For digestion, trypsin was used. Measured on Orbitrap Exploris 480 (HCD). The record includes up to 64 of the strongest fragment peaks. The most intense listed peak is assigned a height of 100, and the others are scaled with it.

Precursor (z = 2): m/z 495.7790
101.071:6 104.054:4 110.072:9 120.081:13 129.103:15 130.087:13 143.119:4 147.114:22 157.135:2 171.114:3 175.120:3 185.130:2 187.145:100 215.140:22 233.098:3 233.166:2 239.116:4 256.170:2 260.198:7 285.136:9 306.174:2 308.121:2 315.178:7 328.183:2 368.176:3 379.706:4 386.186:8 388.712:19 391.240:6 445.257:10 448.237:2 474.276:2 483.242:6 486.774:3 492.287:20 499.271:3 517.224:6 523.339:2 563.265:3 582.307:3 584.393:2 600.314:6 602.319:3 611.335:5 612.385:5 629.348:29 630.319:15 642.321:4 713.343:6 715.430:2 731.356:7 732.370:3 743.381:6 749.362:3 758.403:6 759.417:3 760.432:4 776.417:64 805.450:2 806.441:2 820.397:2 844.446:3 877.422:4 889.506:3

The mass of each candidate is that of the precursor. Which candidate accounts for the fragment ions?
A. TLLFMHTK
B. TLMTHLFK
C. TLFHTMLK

C

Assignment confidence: 99%
Peaks accounted for: [(147.114, "y1"), (260.198, "y2"), (391.240, "y3"), (492.287, "y4"), (629.348, "y5"), (315.178, "y5(2+)"), (776.417, "y6"), (388.712, "y6(2+)"), (889.506, "y7"), (445.257, "y7(2+)"), (215.140, "b2"), (499.271, "b4"), (600.314, "b5"), (731.356, "b6"), (844.446, "b7"), (129.103, "y1-H2O"), (130.087, "y1-NH3"), (474.276, "y4-H2O"), (611.335, "y5-H2O"), (306.174, "y5-H2O(2+)"), (758.403, "y6-H2O"), (379.706, "y6-H2O(2+)"), (582.307, "b5-H2O"), (713.343, "b6-H2O"), (187.145, "a2"), (486.774, "precursor-H2O(2+)"), (233.098, "int TM"), (239.116, "int HT"), (285.136, "int FH"), (368.176, "int FHT-H2O"), (386.186, "int FHT"), (483.242, "int HTML"), (517.224, "int FHTM"), (104.054, "imm M"), (110.072, "imm H"), (120.081, "imm F")]
Likely co-fragmented peptide: LGASVDWSR, charge 2, m/z 495.76; its peaks: b2 171.114, y1 175.120, y3 448.237, y4 563.265, y6 749.362, y7 820.397, y8 877.422